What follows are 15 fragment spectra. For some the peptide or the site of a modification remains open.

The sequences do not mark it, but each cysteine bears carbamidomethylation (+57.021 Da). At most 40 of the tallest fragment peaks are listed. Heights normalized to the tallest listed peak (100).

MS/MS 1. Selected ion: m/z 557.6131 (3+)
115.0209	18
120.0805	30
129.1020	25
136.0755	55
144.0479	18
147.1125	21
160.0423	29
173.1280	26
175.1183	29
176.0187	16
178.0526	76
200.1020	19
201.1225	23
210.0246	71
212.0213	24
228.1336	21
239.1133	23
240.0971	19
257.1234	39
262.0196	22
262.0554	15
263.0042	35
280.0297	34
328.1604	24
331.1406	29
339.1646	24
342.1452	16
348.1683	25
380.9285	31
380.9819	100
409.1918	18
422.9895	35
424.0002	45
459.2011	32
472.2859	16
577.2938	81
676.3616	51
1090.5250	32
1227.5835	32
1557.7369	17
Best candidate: LSAATHGLDEEAESLK, 85%
PTMs: none
Precursor error: +0.9 ppm
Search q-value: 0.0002
Protein's organism: Mus musculus
Assignments: 129.1020 (y1-H2O), 147.1125 (y1), 173.1280 (a2), 201.1225 (b2), 1090.5250 (y10), 1227.5835 (y11), 1557.7369 (y15)

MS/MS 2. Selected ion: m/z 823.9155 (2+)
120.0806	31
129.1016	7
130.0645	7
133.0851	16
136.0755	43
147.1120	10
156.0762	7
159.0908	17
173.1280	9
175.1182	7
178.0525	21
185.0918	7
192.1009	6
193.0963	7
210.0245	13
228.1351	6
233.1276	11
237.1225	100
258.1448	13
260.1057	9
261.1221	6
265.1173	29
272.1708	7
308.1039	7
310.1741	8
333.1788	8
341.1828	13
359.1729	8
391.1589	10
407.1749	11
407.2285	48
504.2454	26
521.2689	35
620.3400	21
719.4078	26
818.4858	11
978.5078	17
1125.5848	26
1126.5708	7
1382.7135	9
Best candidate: TYSGLFCVVVNPYK, 99%
PTMs: only the fixed ones
Precursor error: -0.6 ppm
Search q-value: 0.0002
Protein's organism: Mus musculus
Assignments: 120.0806 (immonium F), 129.1016 (y1-H2O), 136.0755 (immonium Y), 147.1120 (y1), 233.1276 (int(PY-CO)), 237.1225 (a2), 258.1448 (int(SGL)), 260.1057 (int(CV)), 261.1221 (int(PY)), 265.1173 (b2), 308.1039 (int(FC)), 310.1741 (y2), 359.1729 (int(CVV)), 391.1589 (b4-H2O), 407.1749 (int(FCV)), 407.2285 (y3), 504.2454 (b5-H2O), 521.2689 (y4), 620.3400 (y5), 719.4078 (y6), 818.4858 (y7), 978.5078 (y8), 1125.5848 (y9), 1126.5708 (b10), 1382.7135 (y12)

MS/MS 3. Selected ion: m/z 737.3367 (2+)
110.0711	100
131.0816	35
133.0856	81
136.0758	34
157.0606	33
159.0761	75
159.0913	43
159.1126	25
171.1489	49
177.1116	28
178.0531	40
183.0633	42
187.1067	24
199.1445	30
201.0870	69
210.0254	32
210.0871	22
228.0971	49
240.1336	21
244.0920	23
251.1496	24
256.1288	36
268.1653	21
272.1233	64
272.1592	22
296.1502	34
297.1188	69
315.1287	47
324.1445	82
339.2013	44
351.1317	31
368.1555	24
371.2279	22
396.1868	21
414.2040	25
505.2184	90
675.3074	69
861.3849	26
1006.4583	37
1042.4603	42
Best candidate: ASSSVSSSYLHWY, 85%
PTMs: none
Precursor error: +1.1 ppm
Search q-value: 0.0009
Assignments: 110.0711 (immonium H), 131.0816 (a2), 136.0758 (immonium Y), 159.0761 (b2), 159.0913 (immonium W), 228.0971 (b3-H2O), 315.1287 (b4-H2O), 368.1555 (y2), 414.2040 (b5-H2O), 505.2184 (y3), 675.3074 (b8-H2O), 1042.4603 (y8)

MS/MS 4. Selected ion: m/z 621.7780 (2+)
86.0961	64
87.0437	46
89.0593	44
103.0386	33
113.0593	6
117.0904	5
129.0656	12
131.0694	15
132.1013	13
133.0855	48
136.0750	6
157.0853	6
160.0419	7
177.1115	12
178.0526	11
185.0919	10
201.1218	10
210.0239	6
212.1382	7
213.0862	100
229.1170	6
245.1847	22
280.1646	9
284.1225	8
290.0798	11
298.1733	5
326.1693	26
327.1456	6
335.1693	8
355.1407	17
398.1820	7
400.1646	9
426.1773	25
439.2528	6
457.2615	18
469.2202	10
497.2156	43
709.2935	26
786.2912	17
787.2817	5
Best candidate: ECPPCAAPDLL, 75%
Assignments: 86.0961 (immonium L/I), 132.1013 (y1), 245.1847 (y2), 284.1225 (int(APD)), 290.0798 (b2), 326.1693 (int(PDL)), 355.1407 (int(CPP)), 400.1646 (int(PCAA)), 426.1773 (int(PPCA)), 439.2528 (y4-H2O), 457.2615 (y4), 497.2156 (int(PPCAA)), 786.2912 (b7)

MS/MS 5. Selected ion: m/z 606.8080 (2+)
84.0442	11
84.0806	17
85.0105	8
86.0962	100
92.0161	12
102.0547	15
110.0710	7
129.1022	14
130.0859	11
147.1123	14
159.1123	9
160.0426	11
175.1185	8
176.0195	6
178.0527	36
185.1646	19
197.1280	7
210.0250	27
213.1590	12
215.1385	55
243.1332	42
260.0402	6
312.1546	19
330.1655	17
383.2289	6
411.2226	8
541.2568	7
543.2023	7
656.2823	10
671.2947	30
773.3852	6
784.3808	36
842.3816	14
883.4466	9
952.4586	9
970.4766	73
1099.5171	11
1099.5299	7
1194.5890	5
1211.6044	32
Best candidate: LESVIAQESSK with a sodium ion in place of a proton (+21.982 Da); the site is not settled, 90%
Protein's organism: Mus musculus
Assignments: 84.0442 (immonium E-H2O), 84.0806 (immonium K-NH3), 86.0962 (immonium L/I), 102.0547 (immonium E), 129.1022 (y1-H2O), 130.0859 (y1-NH3), 147.1123 (y1), 185.1646 (int(VI-CO)), 213.1590 (int(VI)), 215.1385 (a2), 243.1332 (b2), 312.1546 (b3-H2O), 330.1655 (b3), 411.2226 (b4-H2O), 541.2568 (y10-H2O++), 671.2947 (y6), 784.3808 (y7), 883.4466 (y8), 970.4766 (y9), 1099.5299 (y10)

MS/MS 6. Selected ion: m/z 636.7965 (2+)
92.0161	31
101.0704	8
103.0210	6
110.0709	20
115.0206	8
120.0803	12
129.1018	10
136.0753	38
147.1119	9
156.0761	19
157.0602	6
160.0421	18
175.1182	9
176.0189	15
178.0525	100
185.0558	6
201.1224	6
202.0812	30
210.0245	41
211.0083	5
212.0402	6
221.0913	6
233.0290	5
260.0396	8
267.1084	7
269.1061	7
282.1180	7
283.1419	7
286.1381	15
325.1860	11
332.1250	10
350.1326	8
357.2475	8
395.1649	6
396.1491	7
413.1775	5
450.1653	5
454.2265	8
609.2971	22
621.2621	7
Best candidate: SNYGELPVQEH, 75%
Assignments: 101.0704 (immonium Q), 110.0709 (immonium H), 136.0753 (immonium Y), 156.0761 (y1), 185.0558 (b2-NH3), 202.0812 (b2), 267.1084 (y2-H2O), 325.1860 (int(PVQ)), 332.1250 (int(YGE-H2O)), 350.1326 (int(YGE)), 395.1649 (y3-H2O), 396.1491 (y3-NH3), 413.1775 (y3), 454.2265 (int(PVQE)), 609.2971 (y5)

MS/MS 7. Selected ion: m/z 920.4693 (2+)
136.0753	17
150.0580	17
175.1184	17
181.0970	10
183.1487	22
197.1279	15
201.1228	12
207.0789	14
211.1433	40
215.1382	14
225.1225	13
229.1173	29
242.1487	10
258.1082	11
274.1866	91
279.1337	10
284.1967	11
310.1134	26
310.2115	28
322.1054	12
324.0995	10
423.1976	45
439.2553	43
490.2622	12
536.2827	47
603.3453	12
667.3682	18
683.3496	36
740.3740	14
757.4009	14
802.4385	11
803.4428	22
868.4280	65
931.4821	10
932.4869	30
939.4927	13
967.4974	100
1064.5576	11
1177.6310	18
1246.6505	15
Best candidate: DGHLLFGQVPLVEIDGM, 99%
PTMs: none
Precursor error: +0.2 ppm
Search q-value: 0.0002
Protein's organism: Mus musculus
Assignments: 150.0580 (y1), 183.1487 (int(PL-CO)), 197.1279 (int(VP)), 201.1228 (int(VE-CO)), 207.0789 (y2), 211.1433 (int(PL)), 229.1173 (int(VE)), 310.1134 (b3), 310.2115 (int(VPL)), 322.1054 (y3), 423.1976 (b4), 439.2553 (int(PLVE)), 536.2827 (b5), 667.3682 (int(PLVEID)), 683.3496 (b6), 740.3740 (b7), 868.4280 (b8), 967.4974 (b9), 1064.5576 (b10), 1177.6310 (b11)

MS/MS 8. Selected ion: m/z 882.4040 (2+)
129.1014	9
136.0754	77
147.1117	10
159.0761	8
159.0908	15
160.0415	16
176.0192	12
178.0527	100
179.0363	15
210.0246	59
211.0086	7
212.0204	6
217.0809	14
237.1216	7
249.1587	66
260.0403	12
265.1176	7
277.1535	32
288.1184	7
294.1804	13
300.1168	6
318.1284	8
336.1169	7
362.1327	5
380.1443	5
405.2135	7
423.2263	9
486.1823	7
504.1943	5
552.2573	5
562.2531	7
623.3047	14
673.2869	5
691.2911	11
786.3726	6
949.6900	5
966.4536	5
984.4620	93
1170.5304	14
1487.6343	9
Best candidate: IYTDTGEPTYAEEFK, 99%
PTMs: none
Precursor error: -0.2 ppm
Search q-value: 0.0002
Protein's organism: Mus musculus
Assignments: 129.1014 (y1-H2O), 136.0754 (immonium Y), 147.1117 (y1), 159.0761 (int(TG)), 217.0809 (int(TD)), 237.1216 (int(YT-CO)), 249.1587 (a2), 265.1176 (int(YT)), 277.1535 (b2), 288.1184 (int(TGE)), 294.1804 (y2), 300.1168 (int(TDT-H2O)), 318.1284 (int(TDT)), 362.1327 (int(YTD-H2O)), 380.1443 (int(YTD)), 405.2135 (y3-H2O), 423.2263 (y3), 552.2573 (y4), 623.3047 (y5), 691.2911 (int(PTYAEE)), 786.3726 (y6), 966.4536 (y8-H2O), 984.4620 (y8), 1170.5304 (y10), 1487.6343 (y13)

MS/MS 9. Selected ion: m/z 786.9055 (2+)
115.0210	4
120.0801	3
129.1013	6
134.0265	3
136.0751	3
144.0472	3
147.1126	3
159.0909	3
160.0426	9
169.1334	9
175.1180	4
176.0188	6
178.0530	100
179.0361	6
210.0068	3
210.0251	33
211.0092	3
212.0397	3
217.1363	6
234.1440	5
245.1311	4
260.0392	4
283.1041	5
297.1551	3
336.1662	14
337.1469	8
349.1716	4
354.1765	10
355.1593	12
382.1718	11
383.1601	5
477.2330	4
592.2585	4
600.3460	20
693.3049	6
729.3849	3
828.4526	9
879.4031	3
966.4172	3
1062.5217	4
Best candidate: LMESGGGLVQ[Deamidated]PGASLR, 80%
Assignments: 175.1180 (y1), 217.1363 (a2), 245.1311 (b2), 600.3460 (y6), 729.3849 (y7), 828.4526 (y8)

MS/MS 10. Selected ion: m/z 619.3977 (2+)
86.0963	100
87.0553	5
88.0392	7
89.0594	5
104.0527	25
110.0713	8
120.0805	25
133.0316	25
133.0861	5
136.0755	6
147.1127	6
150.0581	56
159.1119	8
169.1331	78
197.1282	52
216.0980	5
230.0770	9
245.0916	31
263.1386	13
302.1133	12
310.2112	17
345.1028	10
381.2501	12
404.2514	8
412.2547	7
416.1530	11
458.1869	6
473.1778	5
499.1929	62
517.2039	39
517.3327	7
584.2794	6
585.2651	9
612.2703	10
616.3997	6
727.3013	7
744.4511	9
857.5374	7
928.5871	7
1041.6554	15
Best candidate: PVLAIQVLGTVK, 99%
PTMs: none
Precursor error: +0.2 ppm
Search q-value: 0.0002
Protein's organism: Mus musculus
Assignments: 86.0963 (immonium L/I), 147.1127 (y1), 169.1331 (a2), 197.1282 (b2), 310.2112 (b3), 381.2501 (b4), 404.2514 (y4), 412.2547 (int(AIQV)), 517.3327 (y5), 616.3997 (y6), 744.4511 (y7), 857.5374 (y8), 928.5871 (y9), 1041.6554 (y10)

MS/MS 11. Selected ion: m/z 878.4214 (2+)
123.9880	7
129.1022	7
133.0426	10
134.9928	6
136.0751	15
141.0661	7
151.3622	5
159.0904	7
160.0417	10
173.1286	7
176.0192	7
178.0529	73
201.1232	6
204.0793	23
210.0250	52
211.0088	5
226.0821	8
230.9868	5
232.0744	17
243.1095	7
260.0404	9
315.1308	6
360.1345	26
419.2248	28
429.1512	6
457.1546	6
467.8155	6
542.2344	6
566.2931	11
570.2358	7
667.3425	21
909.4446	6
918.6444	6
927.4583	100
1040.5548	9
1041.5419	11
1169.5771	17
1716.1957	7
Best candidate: CANLQELPYTFGGGTK, 90%
PTMs: only the fixed ones
Precursor error: -0.9 ppm
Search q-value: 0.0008
Protein's organism: Mus musculus
Assignments: 129.1022 (y1-H2O), 133.0426 (a1), 136.0751 (immonium Y), 204.0793 (a2), 232.0744 (b2), 419.2248 (y5), 566.2931 (y6), 570.2358 (b5-NH3), 667.3425 (y7), 909.4446 (y9-H2O), 927.4583 (y9), 1040.5548 (y10), 1169.5771 (y11)

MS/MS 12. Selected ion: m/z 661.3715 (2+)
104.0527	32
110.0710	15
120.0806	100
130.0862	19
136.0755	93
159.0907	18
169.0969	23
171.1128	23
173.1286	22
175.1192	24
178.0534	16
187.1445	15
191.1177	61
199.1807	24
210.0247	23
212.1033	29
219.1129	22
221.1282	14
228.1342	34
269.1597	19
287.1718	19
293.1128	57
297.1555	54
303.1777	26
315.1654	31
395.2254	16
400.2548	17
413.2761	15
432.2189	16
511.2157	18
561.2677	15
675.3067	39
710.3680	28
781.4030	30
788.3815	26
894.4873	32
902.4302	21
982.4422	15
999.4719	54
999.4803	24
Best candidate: IGGSILASLDTFK, 99%
PTMs: none
Precursor error: -0.4 ppm
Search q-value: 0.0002
Assignments: 120.0806 (immonium F), 130.0862 (y1-NH3), 171.1128 (b2), 228.1342 (b3), 287.1718 (a4), 297.1555 (b4-H2O), 315.1654 (b4), 395.2254 (y3), 710.3680 (y6), 781.4030 (y7), 894.4873 (y8)

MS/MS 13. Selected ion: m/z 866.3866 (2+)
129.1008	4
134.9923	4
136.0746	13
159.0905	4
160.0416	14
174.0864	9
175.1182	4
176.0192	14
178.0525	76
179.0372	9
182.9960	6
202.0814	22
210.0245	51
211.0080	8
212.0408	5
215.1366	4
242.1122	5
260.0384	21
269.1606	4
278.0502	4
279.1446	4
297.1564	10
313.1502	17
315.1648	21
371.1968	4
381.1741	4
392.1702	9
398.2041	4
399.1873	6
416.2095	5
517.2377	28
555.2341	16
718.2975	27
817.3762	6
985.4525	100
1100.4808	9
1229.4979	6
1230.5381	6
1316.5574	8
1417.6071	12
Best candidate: NSLTSEDPAVYYCGR, 99%
PTMs: only the fixed ones
Precursor error: +1.0 ppm
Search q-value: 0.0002
Protein's organism: Mus musculus
Assignments: 136.0746 (immonium Y), 174.0864 (a2), 175.1182 (y1), 202.0814 (b2), 215.1366 (int(LT)), 297.1564 (b3-H2O), 315.1648 (b3), 392.1702 (y3), 398.2041 (b4-H2O), 399.1873 (b4-NH3), 416.2095 (b4), 555.2341 (y4), 718.2975 (y5), 985.4525 (y8), 1100.4808 (y9), 1316.5574 (y11), 1417.6071 (y12)

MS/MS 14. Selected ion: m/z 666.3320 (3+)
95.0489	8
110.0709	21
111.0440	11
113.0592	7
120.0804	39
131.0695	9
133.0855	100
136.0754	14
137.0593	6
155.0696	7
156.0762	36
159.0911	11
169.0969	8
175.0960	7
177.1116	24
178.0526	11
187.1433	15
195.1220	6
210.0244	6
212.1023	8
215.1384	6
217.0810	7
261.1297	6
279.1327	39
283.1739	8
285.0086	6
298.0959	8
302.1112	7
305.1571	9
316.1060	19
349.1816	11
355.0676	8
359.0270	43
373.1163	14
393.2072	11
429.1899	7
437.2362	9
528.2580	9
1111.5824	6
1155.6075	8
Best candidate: VSLPCDLGAALTDGVVLCH, 60%
Assignments: 110.0709 (immonium H), 156.0762 (y1), 169.0969 (b2-H2O), 298.0959 (y2-H2O), 316.1060 (y2), 429.1899 (y3), 528.2580 (y4)

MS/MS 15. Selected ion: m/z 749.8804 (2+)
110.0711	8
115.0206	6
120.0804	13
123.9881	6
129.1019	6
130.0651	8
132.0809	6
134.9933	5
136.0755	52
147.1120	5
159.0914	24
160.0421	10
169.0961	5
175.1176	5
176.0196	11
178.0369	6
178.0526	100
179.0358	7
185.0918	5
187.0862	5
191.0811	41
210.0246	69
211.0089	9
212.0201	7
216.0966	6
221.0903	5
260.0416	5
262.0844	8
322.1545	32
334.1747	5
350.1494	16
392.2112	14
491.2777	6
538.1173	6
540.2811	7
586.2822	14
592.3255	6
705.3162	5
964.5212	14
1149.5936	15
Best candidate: YWGQGTTITVSSAK, 45% / YWGQGTTLTVSSAK, 45%
The sequence fits with Ile and with Leu.
Assignments for the leading candidate: 129.1019 (y1-H2O), 136.0755 (immonium Y), 147.1120 (y1), 159.0914 (immonium W), 322.1545 (a2), 350.1494 (b2), 392.2112 (y4), 491.2777 (y5), 592.3255 (y6), 964.5212 (y10), 1149.5936 (y12)

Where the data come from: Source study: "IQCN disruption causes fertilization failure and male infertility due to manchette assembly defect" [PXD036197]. Organism(s): Mus musculus. The study examines how loss of the IQ-motif protein IQCN causes sperm head defects and fertilization failure. Calmodulin was immunoprecipitated from testes of wild-type and Iqcn knockout mice (two per group) and co-precipitated proteins were quantified label-free by LC-MS to find calmodulin-binding proteins altered by IQCN loss. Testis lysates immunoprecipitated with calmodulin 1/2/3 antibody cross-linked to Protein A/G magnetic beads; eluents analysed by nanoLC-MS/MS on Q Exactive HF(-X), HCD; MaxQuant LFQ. The protein sample was treated with trypsin for digestion. The instrument was Q Exactive HF. Fragment peaks have been charge-reduced to 1+ wherever their charge could be determined.